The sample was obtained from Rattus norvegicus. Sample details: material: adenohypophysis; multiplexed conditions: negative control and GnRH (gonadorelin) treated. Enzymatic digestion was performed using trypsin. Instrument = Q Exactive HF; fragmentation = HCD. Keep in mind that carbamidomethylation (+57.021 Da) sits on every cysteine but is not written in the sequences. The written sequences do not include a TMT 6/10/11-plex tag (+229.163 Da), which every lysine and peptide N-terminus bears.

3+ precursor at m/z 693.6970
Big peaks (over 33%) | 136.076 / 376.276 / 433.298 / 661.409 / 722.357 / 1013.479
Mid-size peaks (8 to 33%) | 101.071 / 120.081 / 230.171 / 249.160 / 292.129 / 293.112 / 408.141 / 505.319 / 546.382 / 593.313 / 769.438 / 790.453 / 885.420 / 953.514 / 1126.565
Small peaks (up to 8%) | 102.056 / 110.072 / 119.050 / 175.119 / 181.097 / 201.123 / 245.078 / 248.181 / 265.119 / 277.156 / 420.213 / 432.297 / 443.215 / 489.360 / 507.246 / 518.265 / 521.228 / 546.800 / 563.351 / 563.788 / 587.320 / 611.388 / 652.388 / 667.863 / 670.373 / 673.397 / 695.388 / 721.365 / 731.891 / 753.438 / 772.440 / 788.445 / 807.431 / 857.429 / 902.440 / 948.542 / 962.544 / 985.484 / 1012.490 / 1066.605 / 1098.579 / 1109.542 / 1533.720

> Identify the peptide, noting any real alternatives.
FTDEYQLYEDIGK
Certainty: 0.99

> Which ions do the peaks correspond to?
376.276 -> y1, 433.298 -> y2, 546.382 -> y3, 661.409 -> y4, 790.453 -> y5, 953.514 -> y6, 1066.605 -> y7, 593.313 -> b3, 722.357 -> b4, 885.420 -> b5, 1013.479 -> b6, 1126.565 -> b7, 772.440 -> y5-H2O, 1109.542 -> b7-NH3, 857.429 -> a5, 985.484 -> a6, 245.078 -> internal DE, 249.160 -> internal LY-CO, 265.119 -> internal EY-CO, 277.156 -> internal LY, 292.129 -> internal YQ, 293.112 -> internal EY, 408.141 -> internal DEY, 521.228 -> internal LYED, 101.071 -> Q immonium, 102.056 -> E immonium, 120.081 -> F immonium, 136.076 -> Y immonium, 230.171 -> cleaved tag